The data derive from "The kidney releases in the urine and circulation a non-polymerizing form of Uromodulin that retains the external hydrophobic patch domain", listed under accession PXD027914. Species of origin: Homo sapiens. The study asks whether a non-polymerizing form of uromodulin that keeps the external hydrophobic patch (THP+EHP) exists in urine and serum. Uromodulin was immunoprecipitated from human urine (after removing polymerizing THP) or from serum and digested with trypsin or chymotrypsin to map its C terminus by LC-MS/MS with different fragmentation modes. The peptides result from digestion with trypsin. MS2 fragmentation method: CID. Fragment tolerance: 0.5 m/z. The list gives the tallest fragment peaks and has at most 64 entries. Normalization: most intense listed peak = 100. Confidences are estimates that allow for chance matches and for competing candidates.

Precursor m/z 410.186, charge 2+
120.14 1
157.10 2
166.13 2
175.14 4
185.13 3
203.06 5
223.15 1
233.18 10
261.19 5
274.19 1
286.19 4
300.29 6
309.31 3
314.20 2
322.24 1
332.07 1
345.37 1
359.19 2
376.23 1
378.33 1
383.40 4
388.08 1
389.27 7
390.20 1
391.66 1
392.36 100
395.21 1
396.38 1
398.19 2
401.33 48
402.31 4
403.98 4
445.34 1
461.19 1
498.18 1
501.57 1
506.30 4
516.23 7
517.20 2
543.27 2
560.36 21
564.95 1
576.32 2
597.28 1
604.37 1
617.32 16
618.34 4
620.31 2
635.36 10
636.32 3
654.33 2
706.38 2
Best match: DSTGHVGF
Confidence: 0.98
Lower-ranked matches: none close
Mods: none
Elemental formula: C35H50N10O13
Calculated monoisotopic mass: 818.3559 Da
Intensity explained: 31%
Backbone bonds with an ion: 3 of 7
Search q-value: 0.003
Source protein: Syntenin-1 (SDCBP, O00560)
Protein's organism: Homo sapiens
Peptide ends: one end was not made by the enzyme
Matched peaks:
516.23: y5+
617.32: y6+
309.31: y6++
203.06: b2+
654.33: b7+
185.13: b2-H2O+
286.19: b3-H2O+
175.14: a2+
401.33: parent-H2O++
517.20: y5+ isotope
618.34: y6+ isotope